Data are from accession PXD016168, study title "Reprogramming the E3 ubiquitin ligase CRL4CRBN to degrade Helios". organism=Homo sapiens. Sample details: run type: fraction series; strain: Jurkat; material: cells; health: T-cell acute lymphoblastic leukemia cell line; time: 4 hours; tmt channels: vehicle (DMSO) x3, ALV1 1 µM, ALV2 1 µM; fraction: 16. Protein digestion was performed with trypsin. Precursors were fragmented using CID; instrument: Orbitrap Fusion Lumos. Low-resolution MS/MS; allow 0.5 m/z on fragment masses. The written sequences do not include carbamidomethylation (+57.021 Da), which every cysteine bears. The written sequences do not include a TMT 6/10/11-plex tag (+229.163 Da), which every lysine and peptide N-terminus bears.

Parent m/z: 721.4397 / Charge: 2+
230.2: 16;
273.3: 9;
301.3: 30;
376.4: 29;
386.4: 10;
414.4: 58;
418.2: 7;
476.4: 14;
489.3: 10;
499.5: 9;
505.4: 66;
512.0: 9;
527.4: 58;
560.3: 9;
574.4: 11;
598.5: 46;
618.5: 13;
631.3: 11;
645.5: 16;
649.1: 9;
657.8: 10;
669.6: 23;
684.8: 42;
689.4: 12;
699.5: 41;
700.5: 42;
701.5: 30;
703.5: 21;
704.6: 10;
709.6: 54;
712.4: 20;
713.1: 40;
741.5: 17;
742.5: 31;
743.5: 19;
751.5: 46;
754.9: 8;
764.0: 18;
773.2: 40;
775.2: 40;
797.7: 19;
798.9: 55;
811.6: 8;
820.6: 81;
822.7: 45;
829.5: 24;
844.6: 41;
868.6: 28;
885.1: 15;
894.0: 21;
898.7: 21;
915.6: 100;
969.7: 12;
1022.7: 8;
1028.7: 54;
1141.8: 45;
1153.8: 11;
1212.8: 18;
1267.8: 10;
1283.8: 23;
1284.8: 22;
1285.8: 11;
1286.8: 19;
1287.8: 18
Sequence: ALIAAQATALNR [high]
Elemental formula: C60[13C]4H113N18[15N]O18 | Precursor error: +2.3 ppm | Intensity explained: 36% | Bond coverage: 10 of 11 | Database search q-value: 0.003 | Source protein: Ribonucleoprotein PTB-binding 1 (RAVER1, Q8IY67) | Organism: Homo sapiens
Annotation: y9 at 915.6, b2 at 414.4, b3 at 527.4, y10 at 1028.7, b4 at 598.5, y11 at 1141.8, y8 at 844.6, b1 at 301.3, b7 at 868.6, b5 at 669.6, precursor-H2O²⁺ at 712.4, b6 at 797.7, y6 at 645.5, b8 at 969.7, b10 at 1153.8, y5 at 574.4, b11 at 1267.8, a2 at 386.4, a3 at 499.5, a1 at 273.3, b9-H2O at 1022.7